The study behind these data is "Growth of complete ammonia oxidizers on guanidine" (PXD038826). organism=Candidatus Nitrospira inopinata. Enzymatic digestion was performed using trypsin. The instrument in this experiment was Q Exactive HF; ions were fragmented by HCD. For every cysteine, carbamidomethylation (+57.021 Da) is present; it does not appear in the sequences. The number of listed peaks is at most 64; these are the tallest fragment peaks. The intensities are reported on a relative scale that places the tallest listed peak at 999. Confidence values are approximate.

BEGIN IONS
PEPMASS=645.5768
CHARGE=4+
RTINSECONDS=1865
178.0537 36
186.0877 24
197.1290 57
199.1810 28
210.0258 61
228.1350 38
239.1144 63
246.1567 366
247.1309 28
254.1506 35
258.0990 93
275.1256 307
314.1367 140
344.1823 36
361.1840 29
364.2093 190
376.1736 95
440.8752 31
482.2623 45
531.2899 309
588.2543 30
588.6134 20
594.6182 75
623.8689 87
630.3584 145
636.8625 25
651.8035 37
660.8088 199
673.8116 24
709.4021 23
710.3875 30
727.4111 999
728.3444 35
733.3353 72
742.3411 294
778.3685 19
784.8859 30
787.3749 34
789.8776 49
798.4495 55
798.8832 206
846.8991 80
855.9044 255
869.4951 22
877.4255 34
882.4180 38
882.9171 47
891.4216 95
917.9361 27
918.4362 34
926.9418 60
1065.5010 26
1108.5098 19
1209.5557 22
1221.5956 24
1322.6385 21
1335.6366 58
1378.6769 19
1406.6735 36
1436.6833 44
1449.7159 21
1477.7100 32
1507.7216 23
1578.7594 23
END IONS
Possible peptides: {"HHTPDFTARQEYLNAAPVGIDAR": "99%"}
Modifications: none
Formula: C113H171N35O35
Error: +4.0 ppm
Backbone bonds with an ion: 13 of 22
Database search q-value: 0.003
Species: Candidatus Nitrospira
Measured neutral mass: 2578.278 Da
Residues whose order the peaks leave open: P4-D5, F6-E11, G19-I20, A22-R23
Peak annotations: 246.16 (y2), 361.18 (y3), 531.29 (y5), 630.36 (y6), 727.41 (y7), 364.21 (y7 2+), 798.45 (y8), 275.13 (b2), 376.17 (b3), 588.25 (b5), 660.81 (b11 2+), 440.88 (b11 3+), 742.34 (b12 2+), 798.88 (b13 2+), 855.90 (b14 2+), 891.42 (b15 2+), 594.62 (b15 3+), 926.94 (b16 2+), 709.40 (y7-H2O), 710.39 (y7-NH3), 651.80 (b11-H2O 2+), 733.34 (b12-H2O 2+), 1578.76 (b13-H2O), 789.88 (b13-H2O 2+), 846.90 (b14-H2O 2+), 882.42 (b15-H2O 2+), 882.92 (b15-NH3 2+), 917.94 (b16-H2O 2+), 918.44 (b16-NH3 2+), 247.13 (a2), 186.09 (internal NA), 197.13 (internal PV), 228.14 (internal LN), 239.11 (internal HT), 254.15 (internal PVG), 314.14 (internal TPD), 482.26 (internal PVGID)